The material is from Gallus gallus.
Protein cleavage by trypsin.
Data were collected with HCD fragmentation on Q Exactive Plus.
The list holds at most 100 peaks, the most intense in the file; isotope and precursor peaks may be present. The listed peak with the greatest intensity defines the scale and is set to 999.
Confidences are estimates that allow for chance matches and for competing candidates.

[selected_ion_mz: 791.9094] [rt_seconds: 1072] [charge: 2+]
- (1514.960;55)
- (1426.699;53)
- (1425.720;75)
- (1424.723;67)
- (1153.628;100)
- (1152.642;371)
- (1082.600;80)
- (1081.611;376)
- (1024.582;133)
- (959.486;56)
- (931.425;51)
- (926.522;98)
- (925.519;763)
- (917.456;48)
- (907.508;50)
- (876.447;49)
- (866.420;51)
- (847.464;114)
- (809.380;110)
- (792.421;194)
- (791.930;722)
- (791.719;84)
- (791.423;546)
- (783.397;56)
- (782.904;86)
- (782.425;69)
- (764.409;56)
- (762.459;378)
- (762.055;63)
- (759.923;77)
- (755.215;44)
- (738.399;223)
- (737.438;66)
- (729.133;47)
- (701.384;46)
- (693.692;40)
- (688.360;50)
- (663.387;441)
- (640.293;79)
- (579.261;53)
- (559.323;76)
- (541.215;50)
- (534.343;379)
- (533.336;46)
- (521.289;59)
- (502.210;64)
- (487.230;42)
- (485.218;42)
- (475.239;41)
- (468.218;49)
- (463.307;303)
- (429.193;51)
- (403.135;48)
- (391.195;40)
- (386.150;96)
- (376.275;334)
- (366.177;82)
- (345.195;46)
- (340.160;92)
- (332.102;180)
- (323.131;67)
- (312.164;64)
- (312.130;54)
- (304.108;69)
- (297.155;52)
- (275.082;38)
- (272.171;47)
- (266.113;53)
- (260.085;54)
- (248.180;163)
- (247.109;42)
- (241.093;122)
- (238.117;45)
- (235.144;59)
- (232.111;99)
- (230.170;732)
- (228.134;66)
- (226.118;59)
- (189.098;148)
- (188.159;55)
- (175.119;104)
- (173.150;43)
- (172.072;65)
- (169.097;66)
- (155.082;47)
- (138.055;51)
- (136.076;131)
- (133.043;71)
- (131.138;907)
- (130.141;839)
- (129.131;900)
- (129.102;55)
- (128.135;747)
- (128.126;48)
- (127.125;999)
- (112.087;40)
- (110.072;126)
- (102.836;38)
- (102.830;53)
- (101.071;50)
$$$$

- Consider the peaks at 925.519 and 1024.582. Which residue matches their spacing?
  It works out to 99.063, which fits valine (V) (residue mass 99.068).

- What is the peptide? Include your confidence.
  GGGC(+57.02)VAGVYVEASK(+229.16) [99%]

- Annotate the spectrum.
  [(376.28, "y1"), (463.31, "y2"), (534.34, "y3"), (663.39, "y4"), (762.46, "y5"), (925.52, "y6"), (1024.58, "y7"), (1081.61, "y8"), (1152.64, "y9"), (172.07, "b3"), (332.10, "b4"), (502.21, "b6"), (907.51, "y6-H2O"), (541.22, "b7-H2O"), (640.29, "b8-H2O"), (304.11, "a4"), (782.90, "precursor-H2O²⁺"), (228.13, "internal VAG"), (275.08, "internal GGC(+57.02)"), (391.20, "internal AGVY"), (133.04, "imm C(cam)"), (136.08, "imm Y"), (230.17, "intact tag"), (127.13, "reporter ion"), (128.13, "reporter ion"), (128.14, "reporter ion"), (129.13, "reporter ion"), (130.14, "reporter ion"), (131.14, "reporter ion"), (926.52, "y6+i")]